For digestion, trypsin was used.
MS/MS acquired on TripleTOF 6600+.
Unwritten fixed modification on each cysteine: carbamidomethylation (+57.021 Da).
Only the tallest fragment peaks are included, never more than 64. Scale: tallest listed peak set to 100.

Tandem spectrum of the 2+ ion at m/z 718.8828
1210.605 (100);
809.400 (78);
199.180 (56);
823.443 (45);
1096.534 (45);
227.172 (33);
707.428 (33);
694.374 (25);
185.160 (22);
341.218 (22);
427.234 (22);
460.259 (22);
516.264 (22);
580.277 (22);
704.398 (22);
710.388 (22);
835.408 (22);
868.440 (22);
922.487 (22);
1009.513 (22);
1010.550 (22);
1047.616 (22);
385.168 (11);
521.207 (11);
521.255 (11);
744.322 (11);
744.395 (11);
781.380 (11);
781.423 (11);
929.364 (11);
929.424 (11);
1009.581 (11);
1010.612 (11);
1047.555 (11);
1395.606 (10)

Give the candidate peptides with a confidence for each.
LLNSSIDASEFLK (prob. 99%)

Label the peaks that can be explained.
1210.61 y11, 809.40 y7, 199.18 a2, 1096.53 y10, 227.17 b2, 694.37 y6, 341.22 b3, 922.49 y8, 1009.51 y9

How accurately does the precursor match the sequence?
The theoretical value, m/z 718.8852, yields a relative error of -3.3 ppm.